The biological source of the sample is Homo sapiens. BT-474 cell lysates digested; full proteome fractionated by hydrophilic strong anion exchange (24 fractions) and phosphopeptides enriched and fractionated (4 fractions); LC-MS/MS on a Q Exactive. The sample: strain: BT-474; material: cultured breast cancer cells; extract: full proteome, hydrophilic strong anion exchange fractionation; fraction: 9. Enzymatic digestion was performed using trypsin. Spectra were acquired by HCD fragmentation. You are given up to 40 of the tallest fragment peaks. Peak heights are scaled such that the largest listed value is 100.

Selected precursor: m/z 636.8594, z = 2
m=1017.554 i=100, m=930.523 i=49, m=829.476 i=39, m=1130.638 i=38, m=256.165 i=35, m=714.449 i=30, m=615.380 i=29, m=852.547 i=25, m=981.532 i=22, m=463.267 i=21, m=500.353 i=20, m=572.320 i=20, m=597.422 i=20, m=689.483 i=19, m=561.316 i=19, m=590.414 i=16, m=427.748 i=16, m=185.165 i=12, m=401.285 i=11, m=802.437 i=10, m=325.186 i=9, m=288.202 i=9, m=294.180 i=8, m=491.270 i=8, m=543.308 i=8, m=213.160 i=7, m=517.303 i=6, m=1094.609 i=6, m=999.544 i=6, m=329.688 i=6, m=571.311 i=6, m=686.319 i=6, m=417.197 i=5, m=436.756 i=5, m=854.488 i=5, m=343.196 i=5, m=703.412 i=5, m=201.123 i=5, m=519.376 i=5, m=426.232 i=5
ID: [Carbamyl]-VLSTDVDVILR (99%)
PTMs: carbamylation on the N-terminus; Chemical formula: C55H97N15O19; Calculated mass: 1271.7085 Da; Precursor mass error: -3.4 ppm; Explained intensity: 61%; Backbone bonds with an ion: 9 of 10; Protein match: Palmitoyl-protein thioesterase ABHD10, mitochondrial (ABHD10, Q9NUJ1); Protein positions: 264-274; Species: Homo sapiens
Matched peaks: 185.165 is int. VI-CO; 201.123 is int. LS; 213.160 is int. VI; 256.165 is b(2); 288.202 is y(2); 325.186 is b(3)-H2O; 343.196 is b(3); 401.285 is y(3); 417.197 is int. LSTD; 426.232 is b(4)-H2O; 500.353 is y(4); 615.380 is y(5); 714.449 is y(6); 829.476 is y(7); 930.523 is y(8); 999.544 is y(9)-H2O; 1017.554 is y(9); 1130.638 is y(10)